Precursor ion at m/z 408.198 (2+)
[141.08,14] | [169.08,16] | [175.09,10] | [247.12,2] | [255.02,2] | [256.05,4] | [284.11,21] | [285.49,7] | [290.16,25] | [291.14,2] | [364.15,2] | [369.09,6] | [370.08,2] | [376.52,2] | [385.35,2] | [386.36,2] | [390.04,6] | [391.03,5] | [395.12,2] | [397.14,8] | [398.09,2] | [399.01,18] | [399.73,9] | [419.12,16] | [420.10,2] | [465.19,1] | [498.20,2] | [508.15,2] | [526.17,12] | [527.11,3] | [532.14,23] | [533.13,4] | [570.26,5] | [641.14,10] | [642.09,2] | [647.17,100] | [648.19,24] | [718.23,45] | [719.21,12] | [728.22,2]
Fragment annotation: 647.17 [y5] | 718.23 [y6] | 290.16 [y2] | 648.19 [y5 M+1] | 532.14 [y4] | 284.11 [b3] | 399.01 [parent-H2O 2+] | 419.12 [y3] | 169.08 [b2] | 141.08 [a2] | 526.17 [b5] | 719.21 [y6 M+1] | 175.09 [y1] | 641.14 [b6] | 397.14 [b4] | 369.09 [a4] | 533.13 [y4 M+1] | 256.05 [a3] | 527.11 [b5 M+1] | 498.20 [a5] | 642.09 [b6 M+1] | 420.10 [y3 M+1] | 508.15 [b5-H2O] | 398.09 [b4 M+1]
Call: PADLEDR
Estimated confidence: 99%
Other candidates: none close
Monoisotopic mass: 814.3821 Da | Intensity explained: 87% | Bond coverage: 6 of 6 | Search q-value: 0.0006 | Observed mass: 814.381 Da | Termini: one end was not made by the enzyme

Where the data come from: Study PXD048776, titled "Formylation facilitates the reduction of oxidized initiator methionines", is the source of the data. Sample: Escherichia coli. Recorded for this sample: method: C18 nanoLC, Orbitrap Fusion Lumos, positive mode, DDA CID. Digestion was done with trypsin. Fragmentation technique: CID. Expect fragment mass errors of up to 0.5 m/z.